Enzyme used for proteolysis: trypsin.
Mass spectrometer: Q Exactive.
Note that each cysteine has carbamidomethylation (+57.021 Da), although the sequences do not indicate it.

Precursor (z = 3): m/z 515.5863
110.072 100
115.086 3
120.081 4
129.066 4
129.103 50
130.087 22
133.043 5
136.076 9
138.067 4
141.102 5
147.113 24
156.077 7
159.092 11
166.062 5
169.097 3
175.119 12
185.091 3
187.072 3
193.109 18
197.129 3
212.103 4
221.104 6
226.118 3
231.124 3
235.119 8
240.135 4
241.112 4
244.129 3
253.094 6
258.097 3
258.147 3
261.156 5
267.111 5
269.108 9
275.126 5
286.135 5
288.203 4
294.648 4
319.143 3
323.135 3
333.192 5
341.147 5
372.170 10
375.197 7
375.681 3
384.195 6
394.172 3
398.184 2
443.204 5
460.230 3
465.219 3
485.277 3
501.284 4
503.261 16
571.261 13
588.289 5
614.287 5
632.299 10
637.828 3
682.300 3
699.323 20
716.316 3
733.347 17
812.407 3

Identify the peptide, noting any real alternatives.
AYHAQQITEGANNK, 0.99

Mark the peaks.
110.072: immonium H, 129.103: y1-H2O, 147.113: y1, 130.087: y1-NH3, 699.323: b6, 733.347: y7, 503.261: y5, 571.261: b5, 372.170: b3, 632.299: y6, 136.076: immonium Y, 375.197: y3, 286.135: b5++, 443.204: b4, 261.156: y2, 614.287: y6-H2O, 129.066: GA internal, 465.219: HAQQ internal, 812.407: b7, 187.072: EG internal, 244.129: y2-NH3, 682.300: b6-NH3, 716.316: y7-NH3

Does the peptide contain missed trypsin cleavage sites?
Missed sites: 0.